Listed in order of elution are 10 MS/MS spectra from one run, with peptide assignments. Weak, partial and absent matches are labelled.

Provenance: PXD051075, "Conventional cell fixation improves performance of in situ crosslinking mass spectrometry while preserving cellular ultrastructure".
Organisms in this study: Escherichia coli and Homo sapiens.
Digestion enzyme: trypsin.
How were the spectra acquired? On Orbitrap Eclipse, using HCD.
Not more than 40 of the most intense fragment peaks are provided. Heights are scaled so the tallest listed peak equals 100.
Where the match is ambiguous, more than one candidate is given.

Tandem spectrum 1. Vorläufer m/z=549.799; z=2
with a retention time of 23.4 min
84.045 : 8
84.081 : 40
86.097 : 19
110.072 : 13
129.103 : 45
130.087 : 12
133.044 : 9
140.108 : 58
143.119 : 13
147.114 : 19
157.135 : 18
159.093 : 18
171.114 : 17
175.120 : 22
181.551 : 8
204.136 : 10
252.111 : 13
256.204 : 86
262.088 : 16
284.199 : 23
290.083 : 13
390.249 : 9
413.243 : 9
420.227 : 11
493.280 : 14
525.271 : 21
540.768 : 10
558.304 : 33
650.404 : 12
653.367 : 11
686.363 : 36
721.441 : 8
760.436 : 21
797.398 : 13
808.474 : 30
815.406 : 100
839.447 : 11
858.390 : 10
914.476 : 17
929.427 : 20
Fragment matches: 175.120 -> y1 +R, 558.304 -> y5, 686.363 -> y7 +GA, 815.406 -> y8 +E, 914.476 -> y9 +V, 284.199 -> b2 +K[+56.0262]V, 413.243 -> b3 +E, 797.398 -> y8-H2O, 157.135 -> a1, 256.204 -> a2, 84.045 -> imm. E-H2O
ID: K[+56.0262]VEGAPTQGR, 0.90

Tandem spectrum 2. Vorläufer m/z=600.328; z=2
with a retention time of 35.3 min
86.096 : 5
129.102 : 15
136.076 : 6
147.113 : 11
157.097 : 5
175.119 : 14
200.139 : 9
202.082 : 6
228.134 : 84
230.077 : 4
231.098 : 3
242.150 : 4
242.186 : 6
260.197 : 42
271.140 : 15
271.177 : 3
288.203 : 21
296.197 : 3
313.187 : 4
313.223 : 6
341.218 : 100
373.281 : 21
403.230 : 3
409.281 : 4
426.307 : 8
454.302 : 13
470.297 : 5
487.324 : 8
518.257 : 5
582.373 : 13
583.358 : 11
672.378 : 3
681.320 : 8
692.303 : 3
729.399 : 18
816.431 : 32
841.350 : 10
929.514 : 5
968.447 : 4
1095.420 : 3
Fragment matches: 175.119 -> y1 +R, 672.378 -> y5, 729.399 -> y6 +G, 816.431 -> y7 +S, 929.514 -> y8 +L, 157.097 -> b2 +GV, 271.140 -> b3 +N, 129.102 -> a2, 202.082 -> internal SGG, 86.096 -> imm. L/I
ID: GVNLSGGQK[+56.0262]QR, 0.85; else none of these, 0.15

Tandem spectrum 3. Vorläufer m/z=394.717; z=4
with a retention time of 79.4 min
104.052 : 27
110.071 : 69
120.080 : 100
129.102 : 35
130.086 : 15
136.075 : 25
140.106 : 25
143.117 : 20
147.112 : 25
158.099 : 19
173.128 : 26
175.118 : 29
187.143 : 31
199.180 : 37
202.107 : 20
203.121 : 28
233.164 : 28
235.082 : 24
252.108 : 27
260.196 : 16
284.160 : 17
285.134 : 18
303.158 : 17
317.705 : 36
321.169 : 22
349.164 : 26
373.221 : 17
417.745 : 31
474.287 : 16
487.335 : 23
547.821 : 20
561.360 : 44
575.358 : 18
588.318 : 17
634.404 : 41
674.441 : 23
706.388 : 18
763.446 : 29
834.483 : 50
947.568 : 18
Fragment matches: 147.112 -> y1 +K, 487.335 -> y3 +K[+56.0262]R, 634.404 -> y4 +F, 317.705 -> y4^2+, 763.446 -> y5 +E, 834.483 -> y6 +A, 417.745 -> y6^2+, 947.568 -> y7 +I, 474.287 -> y7^2+, 547.821 -> y8^2+ +F, 129.102 -> y1-H2O, 130.086 -> y1-NH3, 373.221 -> y5-H2O^2+, 203.121 -> a2, 252.108 -> internal NH, 285.134 -> internal HF, 104.052 -> imm. M, 110.071 -> imm. H, 120.080 -> imm. F
ID: MVNHFIAEFK[+56.0262]RK, 0.90

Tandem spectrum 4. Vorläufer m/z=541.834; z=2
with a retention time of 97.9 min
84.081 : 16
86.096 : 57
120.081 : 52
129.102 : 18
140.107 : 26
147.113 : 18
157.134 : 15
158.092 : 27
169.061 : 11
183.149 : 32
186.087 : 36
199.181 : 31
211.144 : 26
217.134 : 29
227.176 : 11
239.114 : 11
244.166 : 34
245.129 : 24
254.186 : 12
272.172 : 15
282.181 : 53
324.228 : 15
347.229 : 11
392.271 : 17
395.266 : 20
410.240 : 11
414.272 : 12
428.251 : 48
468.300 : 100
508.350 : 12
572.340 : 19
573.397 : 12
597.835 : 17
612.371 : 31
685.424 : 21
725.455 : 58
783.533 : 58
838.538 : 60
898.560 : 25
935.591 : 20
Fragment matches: 147.113 -> y1 +K, 244.166 -> y2 +P, 428.251 -> y4 +PS, 612.371 -> y5 +K[+56.0262], 725.455 -> y6 +L, 838.538 -> y7 +L, 935.591 -> y8 +P, 468.300 -> y8^2+, 245.129 -> b2 +FP, 129.102 -> y1-H2O, 410.240 -> y4-H2O, 217.134 -> a2, 183.149 -> internal PL-CO, 199.181 -> internal LL-CO, 211.144 -> internal PL, 227.176 -> internal LL, 254.186 -> internal K[+56.0262]P-CO, 282.181 -> internal K[+56.0262]P, 324.228 -> internal PLL, 395.266 -> internal LK[+56.0262]P, 508.350 -> internal PLLK[+56.0262], 84.081 -> imm. K-NH3, 86.096 -> imm. L/I, 120.081 -> imm. F
ID: FPLLK[+56.0262]PSPK, 0.90

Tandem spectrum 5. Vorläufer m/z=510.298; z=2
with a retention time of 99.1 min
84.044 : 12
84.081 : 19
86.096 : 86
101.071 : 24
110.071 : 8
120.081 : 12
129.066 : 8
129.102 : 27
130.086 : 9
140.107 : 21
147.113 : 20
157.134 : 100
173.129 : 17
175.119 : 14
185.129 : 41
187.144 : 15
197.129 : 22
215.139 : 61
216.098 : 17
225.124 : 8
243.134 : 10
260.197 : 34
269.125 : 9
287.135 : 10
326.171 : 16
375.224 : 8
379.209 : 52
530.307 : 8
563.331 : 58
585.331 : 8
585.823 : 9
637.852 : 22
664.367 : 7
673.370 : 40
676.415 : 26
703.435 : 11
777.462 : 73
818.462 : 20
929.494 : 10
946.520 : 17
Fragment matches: 175.119 -> y1 +R, 379.209 -> y3 +GF, 563.331 -> y4 +K[+56.0262], 676.415 -> y5 +L, 777.462 -> y6 +T, 243.134 -> b2 +EI, 225.124 -> b2-H2O, 326.171 -> b3-H2O, 215.139 -> a2, 84.044 -> imm. E-H2O, 86.096 -> imm. L/I, 120.081 -> imm. F
ID: EITLK[+56.0262]GFR, 0.90

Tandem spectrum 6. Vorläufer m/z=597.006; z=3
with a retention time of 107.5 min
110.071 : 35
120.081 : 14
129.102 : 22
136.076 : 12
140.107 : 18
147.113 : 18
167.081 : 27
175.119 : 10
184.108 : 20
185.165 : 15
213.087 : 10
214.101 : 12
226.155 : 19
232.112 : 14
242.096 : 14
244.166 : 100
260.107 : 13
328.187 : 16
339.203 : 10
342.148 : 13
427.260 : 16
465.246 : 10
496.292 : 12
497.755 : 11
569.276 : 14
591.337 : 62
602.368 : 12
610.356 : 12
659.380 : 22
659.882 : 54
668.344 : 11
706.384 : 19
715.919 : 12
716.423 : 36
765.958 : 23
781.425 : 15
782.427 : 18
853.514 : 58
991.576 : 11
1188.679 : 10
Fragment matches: 147.113 -> y1 +K, 244.166 -> y2 +P, 853.514 -> y8, 427.260 -> y8^2+, 659.380 -> y12^2+, 715.919 -> y13^2+ +I, 260.107 -> b2 +QM, 129.102 -> y1-H2O, 226.155 -> y2-H2O, 242.096 -> b2-H2O, 342.148 -> b3-NH3, 569.276 -> b5-H2O, 668.344 -> b6-H2O, 781.425 -> b7-H2O, 232.112 -> a2, 328.187 -> internal VID, 339.203 -> internal PGK[+56.0262], 465.246 -> internal DVLH, 610.356 -> internal PGK[+56.0262]ATV, 110.071 -> imm. H
ID: QMVIDVLHPGK[+56.0262]ATVPK, 0.35; else none of these, 0.65

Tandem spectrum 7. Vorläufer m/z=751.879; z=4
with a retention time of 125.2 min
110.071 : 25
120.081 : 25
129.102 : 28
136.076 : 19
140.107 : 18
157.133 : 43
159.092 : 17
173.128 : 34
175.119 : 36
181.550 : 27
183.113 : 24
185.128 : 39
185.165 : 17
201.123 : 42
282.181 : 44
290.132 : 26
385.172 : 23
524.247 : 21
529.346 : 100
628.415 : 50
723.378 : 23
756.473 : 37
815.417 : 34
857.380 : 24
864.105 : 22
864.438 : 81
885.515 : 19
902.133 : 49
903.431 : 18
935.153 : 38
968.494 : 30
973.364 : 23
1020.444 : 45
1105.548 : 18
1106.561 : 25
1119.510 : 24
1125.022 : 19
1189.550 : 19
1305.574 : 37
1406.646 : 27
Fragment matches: 175.119 -> y1 +R, 529.346 -> y5, 628.415 -> y6 +V, 756.473 -> y7 +Q, 885.515 -> y8 +E, 185.128 -> b2 +LA, 1125.022 -> b20^2+, 157.133 -> a2, 110.071 -> imm. H, 120.081 -> imm. F, 136.076 -> imm. Y
ID: LAIEAGFHHIDSAHVYN[+0.9840]NEEQVGLAIR, 0.30; else LAIEAGFHHIDSAHVYNN[+0.9840]EEQVGLAIR, 0.20; else none of these, 0.50

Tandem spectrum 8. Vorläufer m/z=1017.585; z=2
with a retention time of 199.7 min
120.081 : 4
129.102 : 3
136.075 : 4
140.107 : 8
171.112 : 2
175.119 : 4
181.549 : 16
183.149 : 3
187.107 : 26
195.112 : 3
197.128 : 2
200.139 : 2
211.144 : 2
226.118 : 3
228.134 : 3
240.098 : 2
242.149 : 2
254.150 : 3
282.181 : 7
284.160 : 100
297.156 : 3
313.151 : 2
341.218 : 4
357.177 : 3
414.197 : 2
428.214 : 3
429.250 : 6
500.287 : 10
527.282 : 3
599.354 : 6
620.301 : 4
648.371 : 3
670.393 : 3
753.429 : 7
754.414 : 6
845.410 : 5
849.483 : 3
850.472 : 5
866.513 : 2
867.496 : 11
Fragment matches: 187.107 -> y2 +PA, 284.160 -> y3 +P, 228.134 -> b2 +QV, 341.218 -> b3 +L, 754.414 -> b7, 867.496 -> b8 +I, 648.371 -> b11^2+ +PK[+56.0262]F, 849.483 -> b8-H2O, 850.472 -> b8-NH3, 200.139 -> a2, 171.112 -> internal LG, 183.149 -> internal IP-CO, 195.112 -> internal PP, 211.144 -> internal IP, 242.149 -> internal QI, 282.181 -> internal PK[+56.0262], 357.177 -> internal DQI, 414.197 -> internal LGDQ, 429.250 -> internal PK[+56.0262]F, 500.287 -> internal PK[+56.0262]FA, 599.354 -> internal PK[+56.0262]FAV, 670.393 -> internal PK[+56.0262]FAVA, 120.081 -> imm. F
ID: QVLLGDQIPK[+56.0262]FAVATLPPA, 0.40; else none of these, 0.60

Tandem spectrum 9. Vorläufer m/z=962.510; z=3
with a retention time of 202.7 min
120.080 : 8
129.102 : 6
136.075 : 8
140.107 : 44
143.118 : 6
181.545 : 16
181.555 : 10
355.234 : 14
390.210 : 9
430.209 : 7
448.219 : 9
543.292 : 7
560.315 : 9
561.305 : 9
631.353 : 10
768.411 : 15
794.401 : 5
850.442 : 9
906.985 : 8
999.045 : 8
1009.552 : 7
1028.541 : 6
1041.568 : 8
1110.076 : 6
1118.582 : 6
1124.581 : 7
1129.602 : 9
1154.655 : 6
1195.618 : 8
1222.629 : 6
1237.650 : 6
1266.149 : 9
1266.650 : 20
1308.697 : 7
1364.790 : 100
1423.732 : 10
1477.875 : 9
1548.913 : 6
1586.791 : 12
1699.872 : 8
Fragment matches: 390.210 -> y4, 560.315 -> y6 +AV, 631.353 -> y7 +A, 768.411 -> y8 +H, 1009.552 -> y10 +QL, 1124.581 -> y11 +D, 1195.618 -> y12 +A, 1308.697 -> y13 +L, 1423.732 -> y14 +D, 1586.791 -> y15 +Y, 1699.872 -> y16 +L, 850.442 -> y16^2+, 906.985 -> y17^2+ +L, 999.045 -> y18^2+ +K[+56.0262], 1129.602 -> y20^2+ +NF, 1222.629 -> y22^2+ +GE, 1266.149 -> y23^2+ +S, 355.234 -> b3 +GLK[+56.0262], 543.292 -> y6-NH3, 143.118 -> a2, 120.080 -> imm. F, 136.075 -> imm. Y, 1266.650 -> y23^2+ isotope
ID: GLK[+56.0262]SGENFK[+56.0262]LLYDLADQLHAAVGASR, 0.90

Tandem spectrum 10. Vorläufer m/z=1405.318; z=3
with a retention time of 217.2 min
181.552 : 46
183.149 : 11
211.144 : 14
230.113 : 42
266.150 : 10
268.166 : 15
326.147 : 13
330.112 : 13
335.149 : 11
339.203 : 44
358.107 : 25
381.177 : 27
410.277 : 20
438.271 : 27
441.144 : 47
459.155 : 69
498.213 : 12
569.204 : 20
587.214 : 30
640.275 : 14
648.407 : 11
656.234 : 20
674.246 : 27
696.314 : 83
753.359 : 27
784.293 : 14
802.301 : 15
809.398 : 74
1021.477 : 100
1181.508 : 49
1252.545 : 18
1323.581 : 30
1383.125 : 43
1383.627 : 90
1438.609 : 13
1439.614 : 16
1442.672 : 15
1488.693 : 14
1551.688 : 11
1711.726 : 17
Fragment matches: 335.149 -> y2 +C[+57.0215]R, 498.213 -> y3 +Y, 696.314 -> y5 +PT, 809.398 -> y6 +L, 1021.477 -> y8 +PD, 1181.508 -> y9 +C[+57.0215], 1252.545 -> y10 +A, 1323.581 -> y11 +A, 1438.609 -> y12 +D, 1551.688 -> y13 +L, 1711.726 -> y14 +C[+57.0215], 1383.125 -> y24^2+, 358.107 -> b3 +C[+39.9949]DV, 459.155 -> b4 +T, 587.214 -> b5 +Q, 674.246 -> b6 +S, 802.301 -> b7 +Q, 441.144 -> b4-H2O, 569.204 -> b5-H2O, 656.234 -> b6-H2O, 784.293 -> b7-H2O, 330.112 -> a3, 183.149 -> internal PL-CO, 211.144 -> internal PL, 230.113 -> internal TQ, 266.150 -> internal PPA, 268.166 -> internal PLG, 339.203 -> internal QPL, 381.177 -> internal PPAD, 438.271 -> internal PLGAV, 640.275 -> internal PPADC[+57.0215]V, 1383.627 -> y24^2+ isotope, 1439.614 -> y12 isotope
ID: C[+39.9949]DVTQSQPLGAVPLPPADC[+57.0215]VLSTLC[+57.0215]LDAAC[+57.0215]PDLPTYC[+57.0215]R, 0.40; else none of these, 0.60